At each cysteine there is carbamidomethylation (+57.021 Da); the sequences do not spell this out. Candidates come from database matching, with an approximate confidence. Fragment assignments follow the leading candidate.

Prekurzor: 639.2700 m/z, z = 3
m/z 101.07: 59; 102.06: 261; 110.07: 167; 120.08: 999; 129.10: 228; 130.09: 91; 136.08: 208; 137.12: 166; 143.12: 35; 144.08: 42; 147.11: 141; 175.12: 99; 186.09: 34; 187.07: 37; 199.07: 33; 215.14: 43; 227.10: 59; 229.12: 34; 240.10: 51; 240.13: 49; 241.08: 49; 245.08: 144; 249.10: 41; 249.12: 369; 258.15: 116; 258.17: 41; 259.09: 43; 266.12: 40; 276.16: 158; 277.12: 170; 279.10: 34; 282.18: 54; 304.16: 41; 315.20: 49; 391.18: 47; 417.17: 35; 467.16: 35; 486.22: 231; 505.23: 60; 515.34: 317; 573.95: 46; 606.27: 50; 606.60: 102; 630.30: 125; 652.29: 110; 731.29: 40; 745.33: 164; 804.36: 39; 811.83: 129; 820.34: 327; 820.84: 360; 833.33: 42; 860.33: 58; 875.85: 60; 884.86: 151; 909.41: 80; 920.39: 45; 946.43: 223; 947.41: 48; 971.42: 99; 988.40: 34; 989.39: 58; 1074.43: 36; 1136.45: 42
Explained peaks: 101.07 (Imm-Q), 102.06 (Imm-E), 120.08 (Imm-F), 129.10 (y1-H2O+), 130.09 (y1-NH3+), 147.11 (y1+), 245.08 (internal ED), 249.12 (a2+), 258.15 (y2-H2O+), 276.16 (y2+), 277.12 (b2+), 391.18 (y3+), 505.23 (y4+), 652.29 (y5+), 745.33 (b6-H2O+), 811.83 (b13-H2O++), 820.34 (y13++), 820.84 (y13++ iso1), 875.85 (y14-H2O++), 884.86 (y14++), 989.39 (b8-H2O+), 1136.45 (b9+)
Best match: FQ(+0.98)NDRTEDEQFNDEK
Confidence: 0.98
Mass error: +0.7 ppm
Matched intensity: 58%
From protein: Calcium-binding protein 39 (CAB39, Q9Y376)
Taxon: Homo sapiens
Precursor neutral mass: 1914.788 Da
Order not fixed by the main ion series: N3-E9

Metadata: Species: Homo sapiens. Recorded for this sample: material: formalin-fixed paraffin-embedded tumor tissue; clinical group: diffuse large B-cell lymphoma; mixed: patient tumor and super-SILAC cell line standard; extract: tryptic peptides, strong anion exchange fractionation. Digestion enzyme: trypsin. MS2 fragmentation method: HCD.